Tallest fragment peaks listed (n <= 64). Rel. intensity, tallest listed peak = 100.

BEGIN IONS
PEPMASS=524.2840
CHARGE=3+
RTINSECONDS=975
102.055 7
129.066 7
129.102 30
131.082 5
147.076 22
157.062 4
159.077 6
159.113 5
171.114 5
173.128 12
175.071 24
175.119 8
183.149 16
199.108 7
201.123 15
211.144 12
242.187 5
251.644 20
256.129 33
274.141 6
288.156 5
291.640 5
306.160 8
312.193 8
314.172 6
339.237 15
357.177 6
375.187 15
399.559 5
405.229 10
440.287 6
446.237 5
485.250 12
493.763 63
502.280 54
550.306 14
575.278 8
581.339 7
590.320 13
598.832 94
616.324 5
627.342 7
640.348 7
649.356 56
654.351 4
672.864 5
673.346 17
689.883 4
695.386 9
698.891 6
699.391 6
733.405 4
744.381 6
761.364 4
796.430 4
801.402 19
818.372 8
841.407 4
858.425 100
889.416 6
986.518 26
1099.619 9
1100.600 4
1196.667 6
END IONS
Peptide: SSVTPLKGGAGNPVMR
Reliability: very high, 99%
Next best: none in contention
Modifications: none | Molecular formula: C66H115N21O21S | Calculated mass: 1569.8297 Da | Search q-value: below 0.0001 | From protein: Trypsin-like protein serine protease typically periplasmic contain C-terminal PDZ domain-like protein (Amuc_0670, B2UPX2) | Residues: 204-219 | Species: Akkermansia muciniphila | Residues whose order the peaks leave open: none
Assigned peaks:
129.07 → internal-GA
147.08 → a2+
157.06 → b2-H2O+
171.11 → internal-TP-CO
173.13 → internal-VT-CO
175.07 → b2+
175.12 → y1+
183.15 → internal-PL-CO
199.11 → internal-TP
201.12 → internal-VT
211.14 → internal-PL
242.19 → internal-LK
251.64 → y4++
256.13 → b3-H2O+
274.14 → b3+
288.16 → internal-SVT
306.16 → y2+
312.19 → internal-TPL
339.24 → internal-PLK
357.18 → b4-H2O+
375.19 → b4+
405.23 → y3+
440.29 → internal-TPLK
485.25 → y4-NH3+
493.76 → y10++
502.28 → y4+
550.31 → y11++
590.32 → y12-NH3++
598.83 → y12++
616.32 → y5+
640.35 → y13-H2O++
649.36 → y13++
673.35 → y6+
689.88 → y14-H2O++
698.89 → y14++
699.39 → y14++ M+1
733.41 → y15-H2O++
744.38 → y7+
801.40 → y8+
858.43 → y9+
986.52 → y10+
1196.67 → y12+

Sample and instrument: Sampled organism(s): Akkermansia muciniphila ATCC BAA-835. The protease here was trypsin. Spectra were acquired by HCD fragmentation; the instrument was Orbitrap Exploris 480.